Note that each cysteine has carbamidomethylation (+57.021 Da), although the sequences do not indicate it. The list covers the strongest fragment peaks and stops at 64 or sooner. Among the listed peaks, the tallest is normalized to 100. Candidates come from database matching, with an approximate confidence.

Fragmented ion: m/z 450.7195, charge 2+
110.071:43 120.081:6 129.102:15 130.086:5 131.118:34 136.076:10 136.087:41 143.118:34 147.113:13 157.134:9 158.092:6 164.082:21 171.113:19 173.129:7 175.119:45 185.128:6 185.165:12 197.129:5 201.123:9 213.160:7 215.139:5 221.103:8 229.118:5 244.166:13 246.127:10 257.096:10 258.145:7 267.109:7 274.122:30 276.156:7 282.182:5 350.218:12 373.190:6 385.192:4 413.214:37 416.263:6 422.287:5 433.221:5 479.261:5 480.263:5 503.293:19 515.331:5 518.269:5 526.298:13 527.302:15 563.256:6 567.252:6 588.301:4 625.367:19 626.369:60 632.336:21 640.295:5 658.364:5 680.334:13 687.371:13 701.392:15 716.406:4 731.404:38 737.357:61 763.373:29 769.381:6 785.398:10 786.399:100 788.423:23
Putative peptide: [Delta:H(2)C(2)]-HGLDNYR
Confidence: 80%
Alternatives: none found
Precursor neutral mass: 899.424 Da
Matched peaks: 110.071 -> H immonium | 136.076 -> Y immonium | 136.087 -> a1 | 158.092 -> y1-NH3 | 164.082 -> b1 | 175.119 -> y1 | 221.103 -> b2 | 563.256 -> b5 | 567.252 -> y4 | 680.334 -> y5 | 737.357 -> y6

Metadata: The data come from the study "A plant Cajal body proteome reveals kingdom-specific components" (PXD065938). organism=Nicotiana benthamiana. Sample details: material: leaf nuclear fractions and isolated Cajal bodies; extract: fluorescence-activated sorted nuclei and particles, crosslink reversed; method: label-free, Orbitrap Exploris 480, top20 HCD; pooled peak list. Proteolytic enzyme: trypsin. Processing: isotope clusters collapsed and converted to charge 1; other peaks left as measured.